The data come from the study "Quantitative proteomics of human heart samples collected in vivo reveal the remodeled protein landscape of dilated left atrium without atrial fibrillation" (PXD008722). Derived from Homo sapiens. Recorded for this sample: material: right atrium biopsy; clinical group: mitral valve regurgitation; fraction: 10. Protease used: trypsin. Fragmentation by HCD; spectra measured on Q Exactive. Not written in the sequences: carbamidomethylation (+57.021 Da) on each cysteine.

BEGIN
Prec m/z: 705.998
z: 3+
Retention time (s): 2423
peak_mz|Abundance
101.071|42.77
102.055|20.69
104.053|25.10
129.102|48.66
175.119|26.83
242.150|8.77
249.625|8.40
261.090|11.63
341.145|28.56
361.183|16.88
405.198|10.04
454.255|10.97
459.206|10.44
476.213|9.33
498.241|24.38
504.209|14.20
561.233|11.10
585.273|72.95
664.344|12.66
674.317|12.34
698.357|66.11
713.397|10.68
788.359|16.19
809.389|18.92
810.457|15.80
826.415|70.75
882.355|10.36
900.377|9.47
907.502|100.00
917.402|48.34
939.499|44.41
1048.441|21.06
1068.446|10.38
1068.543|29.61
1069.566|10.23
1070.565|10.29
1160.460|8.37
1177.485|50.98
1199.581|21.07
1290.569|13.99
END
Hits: {"KMEGDLNEMEIQLSHAN[Deamidated]R": 0.95}
Modified residues: deamidation on N17
Share of listed intensity explained: 71%
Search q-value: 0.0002
Residues the ladder does not order: K1-D5, A16-N17
Fragment matches: 175.119 y_1, 361.183 y_3, 498.241 y_4, 249.625 y_4++, 585.273 y_5, 698.357 y_6, 826.415 y_7, 939.499 y_8, 1068.543 y_9, 1199.581 y_10, 561.233 b_5, 674.317 b_6, 788.359 b_7, 917.402 b_8, 459.206 b_8++, 1048.441 b_9, 1177.485 b_10, 1290.569 b_11, 809.389 y_7-NH3, 405.198 y_7-NH3++, 900.377 b_8-NH3, 1160.460 b_10-NH3, 242.150 IQ internal, 261.090 ME internal, 101.071 Q immonium, 102.055 E immonium, 104.053 M immonium